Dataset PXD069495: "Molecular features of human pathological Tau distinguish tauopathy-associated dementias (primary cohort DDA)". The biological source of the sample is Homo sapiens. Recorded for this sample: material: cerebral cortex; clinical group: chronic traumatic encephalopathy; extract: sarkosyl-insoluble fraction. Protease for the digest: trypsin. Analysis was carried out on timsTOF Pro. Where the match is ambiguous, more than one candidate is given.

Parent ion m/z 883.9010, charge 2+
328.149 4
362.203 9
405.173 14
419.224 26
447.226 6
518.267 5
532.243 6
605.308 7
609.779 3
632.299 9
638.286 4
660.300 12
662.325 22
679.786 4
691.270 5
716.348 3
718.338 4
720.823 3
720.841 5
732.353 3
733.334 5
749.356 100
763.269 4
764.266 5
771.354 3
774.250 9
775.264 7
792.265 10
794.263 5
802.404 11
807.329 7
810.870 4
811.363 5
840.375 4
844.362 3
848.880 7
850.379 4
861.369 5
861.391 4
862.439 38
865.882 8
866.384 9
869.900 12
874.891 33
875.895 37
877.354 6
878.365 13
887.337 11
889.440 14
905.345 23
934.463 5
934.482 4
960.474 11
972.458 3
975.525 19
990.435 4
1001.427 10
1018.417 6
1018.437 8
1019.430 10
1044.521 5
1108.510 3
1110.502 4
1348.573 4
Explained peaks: 874.89 = parent-18(2+); 405.17 = y3; 889.44 = y8; 878.37 = b8; 960.47 = y9; 802.40 = y7; 632.30 = y5; 807.33 = b7; 518.27 = y4; 850.38 = a8
Best hit: [Formyl]-ISDFGQMASGLNIDDR [0.35]